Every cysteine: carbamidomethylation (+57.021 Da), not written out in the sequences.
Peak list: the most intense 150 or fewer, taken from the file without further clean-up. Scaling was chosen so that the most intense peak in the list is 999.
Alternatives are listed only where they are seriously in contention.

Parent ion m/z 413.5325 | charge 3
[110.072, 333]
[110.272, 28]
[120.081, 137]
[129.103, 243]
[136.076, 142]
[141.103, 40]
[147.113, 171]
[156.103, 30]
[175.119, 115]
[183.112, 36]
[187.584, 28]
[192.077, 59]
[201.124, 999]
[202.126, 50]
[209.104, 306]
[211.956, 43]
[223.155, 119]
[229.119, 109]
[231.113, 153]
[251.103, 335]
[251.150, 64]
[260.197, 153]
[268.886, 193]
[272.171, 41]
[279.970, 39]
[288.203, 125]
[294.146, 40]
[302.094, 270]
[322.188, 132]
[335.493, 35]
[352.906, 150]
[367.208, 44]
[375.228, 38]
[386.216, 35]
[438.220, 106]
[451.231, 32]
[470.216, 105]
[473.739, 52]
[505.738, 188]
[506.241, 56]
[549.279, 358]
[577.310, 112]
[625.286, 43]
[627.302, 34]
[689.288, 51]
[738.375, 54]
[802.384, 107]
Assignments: {"147.113": "y1 +K", "294.146": "y2 +M[Oxidation]", "689.288": "y5 +EEH", "802.384": "y6 +I", "470.216": "y7^2+ +H", "505.738": "y8^2+ +A", "229.119": "b2 +DL", "129.103": "y1-18", "367.208": "y3-64", "738.375": "y6-64", "438.220": "y7-64^2+", "473.739": "y8-64^2+", "201.124": "a2", "322.188": "internal-LAH", "451.231": "internal-AHIE", "110.072": "imm(H)", "202.126": "a2 iso1", "506.241": "y8^2+ iso1"}
Proposed peptide: DLAHIEEHM[Oxidation]K
Match confidence: 99%
Modifications: oxidation on M9
Precursor mass error: -0.4 ppm
Matched intensity: 47%
Cleavages seen: 6 of 9
Observed mass: 1237.576 Da
Order taken from the database: D1-L2, E6-H8

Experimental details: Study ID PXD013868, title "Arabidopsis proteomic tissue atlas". The sample originates from Arabidopsis thaliana. Conditions of this sample: strain: Columbia-0; genotype: wild type. Proteins were proteolysed with trypsin. Instrument: Q Exactive HF; fragmentation: HCD.